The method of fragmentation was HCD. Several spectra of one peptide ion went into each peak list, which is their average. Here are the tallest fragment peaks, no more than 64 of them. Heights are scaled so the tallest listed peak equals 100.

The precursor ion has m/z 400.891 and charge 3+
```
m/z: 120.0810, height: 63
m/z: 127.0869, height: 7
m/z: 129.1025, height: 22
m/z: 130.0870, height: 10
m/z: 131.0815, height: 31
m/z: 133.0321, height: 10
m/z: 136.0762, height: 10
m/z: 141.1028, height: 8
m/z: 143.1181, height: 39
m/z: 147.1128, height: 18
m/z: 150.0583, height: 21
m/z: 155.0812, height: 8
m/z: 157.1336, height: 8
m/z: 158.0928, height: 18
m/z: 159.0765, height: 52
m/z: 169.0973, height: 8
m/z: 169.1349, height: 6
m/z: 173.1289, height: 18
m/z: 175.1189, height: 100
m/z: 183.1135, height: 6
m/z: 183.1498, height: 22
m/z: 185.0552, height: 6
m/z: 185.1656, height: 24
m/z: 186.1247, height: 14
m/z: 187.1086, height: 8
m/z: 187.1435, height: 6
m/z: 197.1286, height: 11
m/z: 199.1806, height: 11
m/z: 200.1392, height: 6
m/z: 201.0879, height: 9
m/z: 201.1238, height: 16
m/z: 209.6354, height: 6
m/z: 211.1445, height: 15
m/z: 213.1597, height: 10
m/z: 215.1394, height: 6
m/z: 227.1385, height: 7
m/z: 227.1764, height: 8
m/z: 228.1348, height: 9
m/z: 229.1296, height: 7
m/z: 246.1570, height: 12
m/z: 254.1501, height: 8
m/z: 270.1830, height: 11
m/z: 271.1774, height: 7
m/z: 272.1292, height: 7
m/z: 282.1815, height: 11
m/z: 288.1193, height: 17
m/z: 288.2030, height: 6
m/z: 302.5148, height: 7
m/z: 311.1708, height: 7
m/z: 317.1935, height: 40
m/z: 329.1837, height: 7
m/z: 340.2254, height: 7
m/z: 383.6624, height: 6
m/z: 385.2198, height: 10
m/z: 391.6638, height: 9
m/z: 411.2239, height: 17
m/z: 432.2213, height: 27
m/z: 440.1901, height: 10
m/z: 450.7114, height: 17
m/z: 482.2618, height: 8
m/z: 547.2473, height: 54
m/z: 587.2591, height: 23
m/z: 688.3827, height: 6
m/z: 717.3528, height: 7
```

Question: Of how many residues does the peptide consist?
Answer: Residues: 12.

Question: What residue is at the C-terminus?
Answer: R, arginine.

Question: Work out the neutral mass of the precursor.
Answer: That works out to 1199.651 Da: (m/z − 1.00728) × 3.

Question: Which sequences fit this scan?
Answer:
#1 LVGLTGIDDAAR	99%

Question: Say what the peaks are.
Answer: 175.1189 y1+, 547.2473 y5+, 317.1935 y3+, 432.2213 y4+, 185.1656 a2+, 158.0928 y1-NH3+, 246.1570 y2+, 270.1830 b3+, 213.1597 b2+, 329.1837 int. GLTG, 717.3528 y7+, 311.1708 y9+++, 229.1296 y2-NH3+